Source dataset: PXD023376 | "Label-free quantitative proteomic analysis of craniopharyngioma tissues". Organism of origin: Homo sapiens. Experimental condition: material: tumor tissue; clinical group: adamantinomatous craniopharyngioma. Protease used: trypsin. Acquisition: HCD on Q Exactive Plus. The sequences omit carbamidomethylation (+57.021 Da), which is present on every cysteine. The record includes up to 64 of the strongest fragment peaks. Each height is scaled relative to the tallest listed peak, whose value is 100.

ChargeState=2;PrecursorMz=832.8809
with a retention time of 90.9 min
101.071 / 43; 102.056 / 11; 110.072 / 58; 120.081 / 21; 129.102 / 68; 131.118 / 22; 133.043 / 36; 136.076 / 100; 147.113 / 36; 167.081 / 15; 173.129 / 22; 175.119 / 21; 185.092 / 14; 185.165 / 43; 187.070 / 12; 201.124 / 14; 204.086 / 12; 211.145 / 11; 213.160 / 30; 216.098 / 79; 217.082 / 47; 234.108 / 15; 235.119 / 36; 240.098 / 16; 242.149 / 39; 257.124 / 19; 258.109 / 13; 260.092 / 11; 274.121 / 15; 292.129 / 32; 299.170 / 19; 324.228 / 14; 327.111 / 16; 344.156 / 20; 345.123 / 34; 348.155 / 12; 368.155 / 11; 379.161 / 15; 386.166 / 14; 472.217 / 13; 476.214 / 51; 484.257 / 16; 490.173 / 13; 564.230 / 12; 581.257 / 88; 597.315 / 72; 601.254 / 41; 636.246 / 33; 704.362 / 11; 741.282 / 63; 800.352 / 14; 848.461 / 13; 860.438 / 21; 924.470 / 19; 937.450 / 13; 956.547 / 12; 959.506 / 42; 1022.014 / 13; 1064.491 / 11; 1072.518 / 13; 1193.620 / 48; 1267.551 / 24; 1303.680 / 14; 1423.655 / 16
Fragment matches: 234.11 is y2, 581.26 is y5, 741.28 is y6, 1064.49 is y9, 216.10 is b2, 344.16 is b3, 472.22 is b4, 601.25 is b5, 924.47 is b8, 217.08 is y2-NH3, 379.16 is y3-H2O, 564.23 is y5-NH3, 324.23 is internal-PLL, 327.11 is internal-CPS-H2O, 345.12 is internal-CPS, 348.16 is internal-PSY, 368.16 is internal-QQE-H2O, 386.17 is internal-QQE, 476.21 is internal-PSYQ, 484.26 is internal-PLLC, 101.07 is Imm-Q, 102.06 is Imm-E, 133.04 is Imm-C(cam), 136.08 is Imm-Y
Best candidate: SQQQEPLLCPSYQS
Chance of being right: 99%
Mods: only the fixed ones | Formula: C70H109N19O26S | Precursor mass error: -2.4 ppm | Bond coverage: 7 of 13 | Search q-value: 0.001 | Precursor neutral mass: 1663.747 Da | Termini: one end was not made by the enzyme | Stretches of unproven order: S1-Q2, P6-L8, P10-Y12, Q13-S14